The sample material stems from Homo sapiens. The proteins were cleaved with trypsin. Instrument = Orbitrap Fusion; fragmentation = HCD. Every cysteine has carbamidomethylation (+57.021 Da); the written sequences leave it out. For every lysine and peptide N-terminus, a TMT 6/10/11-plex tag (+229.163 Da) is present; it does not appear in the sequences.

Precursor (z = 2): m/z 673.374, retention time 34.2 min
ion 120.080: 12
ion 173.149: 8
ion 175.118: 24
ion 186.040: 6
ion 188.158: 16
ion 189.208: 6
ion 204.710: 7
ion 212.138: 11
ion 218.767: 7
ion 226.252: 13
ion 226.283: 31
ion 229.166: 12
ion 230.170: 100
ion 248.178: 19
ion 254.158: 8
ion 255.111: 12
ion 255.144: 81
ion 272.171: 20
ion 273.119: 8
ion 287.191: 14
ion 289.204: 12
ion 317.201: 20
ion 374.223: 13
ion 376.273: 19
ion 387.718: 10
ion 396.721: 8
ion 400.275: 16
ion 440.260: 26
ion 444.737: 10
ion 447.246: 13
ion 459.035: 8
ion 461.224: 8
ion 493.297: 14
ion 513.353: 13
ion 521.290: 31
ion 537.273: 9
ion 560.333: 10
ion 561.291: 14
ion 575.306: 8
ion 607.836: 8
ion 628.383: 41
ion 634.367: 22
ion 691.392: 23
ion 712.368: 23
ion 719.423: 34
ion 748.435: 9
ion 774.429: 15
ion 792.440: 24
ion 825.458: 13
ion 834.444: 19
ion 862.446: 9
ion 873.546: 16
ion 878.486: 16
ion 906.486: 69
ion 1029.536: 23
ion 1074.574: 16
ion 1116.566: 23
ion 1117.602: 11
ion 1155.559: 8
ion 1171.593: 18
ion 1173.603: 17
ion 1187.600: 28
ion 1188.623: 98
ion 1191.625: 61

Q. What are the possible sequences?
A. SGFLGTNPAPR
Assignment confidence: firm, 99%

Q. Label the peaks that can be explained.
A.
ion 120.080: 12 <imm(F)>
ion 173.149: 8 <?>
ion 175.118: 24 <y1+>
ion 186.040: 6 <?>
ion 188.158: 16 <?>
ion 189.208: 6 <?>
ion 204.710: 7 <?>
ion 212.138: 11 <?>
ion 218.767: 7 <?>
ion 226.252: 13 <?>
ion 226.283: 31 <?>
ion 229.166: 12 <?>
ion 230.170: 100 <intact tag>
ion 248.178: 19 <?>
ion 254.158: 8 <y2-H2O+>
ion 255.111: 12 <?>
ion 255.144: 81 <y2-NH3+>
ion 272.171: 20 <y2+>
ion 273.119: 8 <int(GTN)>
ion 287.191: 14 <?>
ion 289.204: 12 <a1+>
ion 317.201: 20 <b1+>
ion 374.223: 13 <b2+>
ion 376.273: 19 <?>
ion 387.718: 10 <?>
ion 396.721: 8 <?>
ion 400.275: 16 <?>
ion 440.260: 26 <y4+>
ion 444.737: 10 <?>
ion 447.246: 13 <?>
ion 459.035: 8 <?>
ion 461.224: 8 <?>
ion 493.297: 14 <a3+>
ion 513.353: 13 <?>
ion 521.290: 31 <b3+>
ion 537.273: 9 <y5-NH3+>
ion 560.333: 10 <?>
ion 561.291: 14 <?>
ion 575.306: 8 <?>
ion 607.836: 8 <?>
ion 628.383: 41 <?>
ion 634.367: 22 <b4+>
ion 691.392: 23 <b5+>
ion 712.368: 23 <y7+>
ion 719.423: 34 <?>
ion 748.435: 9 <?>
ion 774.429: 15 <b6-H2O+>
ion 792.440: 24 <b6+>
ion 825.458: 13 <y8+>
ion 834.444: 19 <?>
ion 862.446: 9 <?>
ion 873.546: 16 <?>
ion 878.486: 16 <a7+>
ion 906.486: 69 <b7+>
ion 1029.536: 23 <y10+>
ion 1074.574: 16 <b9+>
ion 1116.566: 23 <?>
ion 1117.602: 11 <?>
ion 1155.559: 8 <?>
ion 1171.593: 18 <?>
ion 1173.603: 17 <?>
ion 1187.600: 28 <?>
ion 1188.623: 98 <?>
ion 1191.625: 61 <?>